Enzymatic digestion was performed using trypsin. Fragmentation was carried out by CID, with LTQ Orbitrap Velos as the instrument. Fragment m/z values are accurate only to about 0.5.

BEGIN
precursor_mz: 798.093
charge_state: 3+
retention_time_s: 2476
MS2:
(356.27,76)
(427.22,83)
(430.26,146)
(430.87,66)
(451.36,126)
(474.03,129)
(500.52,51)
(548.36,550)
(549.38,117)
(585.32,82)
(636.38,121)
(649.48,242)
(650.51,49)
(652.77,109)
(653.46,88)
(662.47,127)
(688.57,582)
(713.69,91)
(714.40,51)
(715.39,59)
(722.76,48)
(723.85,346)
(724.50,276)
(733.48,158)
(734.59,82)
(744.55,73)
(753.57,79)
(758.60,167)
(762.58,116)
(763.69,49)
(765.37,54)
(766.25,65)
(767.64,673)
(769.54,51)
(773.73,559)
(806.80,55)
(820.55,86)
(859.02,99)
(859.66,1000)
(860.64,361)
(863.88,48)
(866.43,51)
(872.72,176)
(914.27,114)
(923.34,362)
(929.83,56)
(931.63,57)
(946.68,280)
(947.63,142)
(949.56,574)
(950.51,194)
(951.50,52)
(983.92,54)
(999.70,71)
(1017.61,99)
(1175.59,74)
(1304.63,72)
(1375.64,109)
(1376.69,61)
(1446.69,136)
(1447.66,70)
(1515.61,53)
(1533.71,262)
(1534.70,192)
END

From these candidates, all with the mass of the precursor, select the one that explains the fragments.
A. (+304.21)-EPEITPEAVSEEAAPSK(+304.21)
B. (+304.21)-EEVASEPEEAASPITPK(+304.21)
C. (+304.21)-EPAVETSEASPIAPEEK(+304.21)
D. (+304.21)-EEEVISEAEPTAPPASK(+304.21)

Option B.

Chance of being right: 99%
Annotation: 430.26 y5 2+; 451.36 y1; 474.03 y6 2+; 548.36 y2; 549.38 y2 iso1; 649.48 y3; 650.51 y3 iso1; 652.77 b9 2+; 662.47 b3; 688.57 b10 2+; 713.69 y11-H2O 2+; 722.76 y11 2+; 723.85 b11 2+; 733.48 b4; 734.59 b4 iso1; 744.55 y4-H2O; 758.60 b12-H2O 2+; 762.58 y4; 763.69 y4 iso1; 767.64 b12 2+; 820.55 b5; 859.66 y5; 860.64 y5 iso1; 872.72 b14 2+; 914.27 b15-H2O 2+; 923.34 b15 2+; 931.63 b6-H2O; 946.68 y6; 947.63 y6 iso1; 949.56 b6; 950.51 b6 iso1; 999.70 y7-H2O; 1017.61 y7; 1175.59 b8; 1304.63 b9; 1375.64 b10; 1376.69 b10 iso1; 1446.69 b11; 1447.66 b11 iso1; 1533.71 b12; 1534.70 b12 iso1